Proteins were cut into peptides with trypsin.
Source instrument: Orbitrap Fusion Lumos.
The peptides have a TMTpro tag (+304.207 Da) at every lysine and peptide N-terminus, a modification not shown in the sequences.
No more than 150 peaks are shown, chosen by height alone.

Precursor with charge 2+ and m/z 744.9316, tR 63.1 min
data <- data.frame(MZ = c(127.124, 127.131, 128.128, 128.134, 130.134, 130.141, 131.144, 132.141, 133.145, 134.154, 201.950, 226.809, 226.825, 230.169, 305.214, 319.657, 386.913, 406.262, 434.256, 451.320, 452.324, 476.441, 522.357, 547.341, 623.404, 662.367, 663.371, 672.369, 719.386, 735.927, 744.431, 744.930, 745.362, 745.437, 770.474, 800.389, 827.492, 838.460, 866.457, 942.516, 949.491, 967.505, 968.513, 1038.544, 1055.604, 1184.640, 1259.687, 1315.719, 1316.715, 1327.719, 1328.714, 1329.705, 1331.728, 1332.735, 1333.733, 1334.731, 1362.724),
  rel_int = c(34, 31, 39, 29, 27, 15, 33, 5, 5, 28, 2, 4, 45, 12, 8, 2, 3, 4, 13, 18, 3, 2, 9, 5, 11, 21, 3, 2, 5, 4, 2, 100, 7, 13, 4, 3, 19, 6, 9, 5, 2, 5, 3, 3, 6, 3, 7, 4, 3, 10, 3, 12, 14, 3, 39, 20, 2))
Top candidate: ELDGFTAK
Reliability: 0.99
Not ruled out: n/a
Modified residues: only the fixed ones
Formula: C55[13C]14H111N11[15N]4O20
Precursor error: +0.4 ppm
Explained intensity: 72%
Order taken from the database: none
Ion assignments:
- precursor++, 744.930
- tag reporter, 128.128
- tag reporter, 127.124
- tag reporter, 131.144
- tag reporter, 127.131
- tag reporter, 128.134
- tag reporter, 134.154
- tag reporter, 130.134
- b3+, 662.367
- y5+, 827.492
- y1+, 451.320
- tag reporter, 130.141
- b1+, 434.256
- precursor++ isotope, 745.437
- y3+, 623.404
- b5+, 866.457
- y2+, 522.357
- tag ion, 305.214
- a5+, 838.460
- y7+, 1055.604
- b6+, 967.505
- b2+, 547.341
- tag reporter, 133.145
- tag reporter, 132.141
- b4+, 719.386
- y6+, 942.516
- y4+, 770.474
- precursor-H2O++, 735.927
- a1+, 406.262
- b7+, 1038.544
- b3+ isotope, 663.371
- y1+ isotope, 452.324
- b6+ isotope, 968.513
- b6-H2O+, 949.491